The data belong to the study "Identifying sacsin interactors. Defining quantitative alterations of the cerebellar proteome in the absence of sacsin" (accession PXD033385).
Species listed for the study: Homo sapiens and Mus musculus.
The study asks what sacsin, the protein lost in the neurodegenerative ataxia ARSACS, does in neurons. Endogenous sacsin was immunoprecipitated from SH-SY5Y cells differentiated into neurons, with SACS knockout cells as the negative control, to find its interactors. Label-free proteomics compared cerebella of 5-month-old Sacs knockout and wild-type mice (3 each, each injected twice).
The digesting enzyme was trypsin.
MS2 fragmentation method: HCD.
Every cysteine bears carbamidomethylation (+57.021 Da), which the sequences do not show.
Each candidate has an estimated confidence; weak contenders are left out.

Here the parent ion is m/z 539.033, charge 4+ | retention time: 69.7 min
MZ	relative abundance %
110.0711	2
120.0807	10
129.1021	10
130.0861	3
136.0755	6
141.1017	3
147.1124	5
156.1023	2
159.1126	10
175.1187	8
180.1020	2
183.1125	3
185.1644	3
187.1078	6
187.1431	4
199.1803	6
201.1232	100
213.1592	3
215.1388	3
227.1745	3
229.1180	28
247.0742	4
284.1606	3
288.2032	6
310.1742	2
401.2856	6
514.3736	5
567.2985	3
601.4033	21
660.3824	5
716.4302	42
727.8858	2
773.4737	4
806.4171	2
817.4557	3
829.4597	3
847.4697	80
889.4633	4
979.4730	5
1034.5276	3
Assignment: LVEDLESFLKPYSVEEQK
Reliability: 60%
Measured neutral mass: 2152.103 Da
Peak annotations: 129.10 is y(1)-H2O, 120.08 is F immonium, 136.08 is Y immonium, 979.47 is y(8), 147.11 is y(1), 185.16 is a(2), 130.09 is y(1)-NH3, 213.16 is b(2), 727.89 is y(12)++